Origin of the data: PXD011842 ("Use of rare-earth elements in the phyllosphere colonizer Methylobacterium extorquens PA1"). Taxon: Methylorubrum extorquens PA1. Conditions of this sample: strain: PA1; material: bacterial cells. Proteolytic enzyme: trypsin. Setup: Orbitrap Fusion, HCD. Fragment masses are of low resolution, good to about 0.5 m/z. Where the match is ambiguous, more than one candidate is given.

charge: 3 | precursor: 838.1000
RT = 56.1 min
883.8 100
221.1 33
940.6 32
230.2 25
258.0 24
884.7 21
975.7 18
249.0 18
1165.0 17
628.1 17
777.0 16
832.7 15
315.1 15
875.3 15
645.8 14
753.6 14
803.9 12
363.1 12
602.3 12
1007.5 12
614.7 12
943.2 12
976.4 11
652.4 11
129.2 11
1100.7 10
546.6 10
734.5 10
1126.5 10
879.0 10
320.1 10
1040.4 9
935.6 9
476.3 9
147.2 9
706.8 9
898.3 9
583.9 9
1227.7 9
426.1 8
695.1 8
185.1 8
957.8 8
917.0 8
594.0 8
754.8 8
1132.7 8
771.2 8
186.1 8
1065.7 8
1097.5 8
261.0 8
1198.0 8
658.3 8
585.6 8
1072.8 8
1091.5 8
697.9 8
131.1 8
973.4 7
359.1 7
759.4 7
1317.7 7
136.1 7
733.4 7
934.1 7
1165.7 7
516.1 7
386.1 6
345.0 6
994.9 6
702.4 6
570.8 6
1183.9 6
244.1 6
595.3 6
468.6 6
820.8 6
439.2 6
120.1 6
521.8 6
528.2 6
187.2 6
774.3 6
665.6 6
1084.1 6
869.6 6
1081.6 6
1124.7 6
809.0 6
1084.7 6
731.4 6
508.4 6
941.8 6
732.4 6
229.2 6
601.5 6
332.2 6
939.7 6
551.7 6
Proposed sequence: LAEGEQKPLTFAYETETKITDK (confidence 99%)
Elemental formula: C112H178N26O39
Monoisotopic mass: 2511.2745 Da
Precursor mass error: +1.5 ppm
Cleavages seen: 10 of 21
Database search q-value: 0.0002
Peak identities:
| m/z | ion |
|---|---|
| 120.1 | imm F |
| 129.2 | y1-H2O |
| 136.1 | imm Y |
| 147.2 | y1 |
| 185.1 | b2 |
| 244.1 | y2-H2O |
| 363.1 | y3 |
| 476.3 | y4 |
| 628.1 | b6 |
| 777.0 | y20^3+ |
| 879.0 | y15^2+ |
| 935.6 | y8 |
| 943.2 | y16^2+ |
| 1007.5 | y17^2+ |
| 1126.5 | b20^2+ |
| 1165.0 | y20^2+ |
| 1183.9 | b21^2+ |
| 1227.7 | y10 |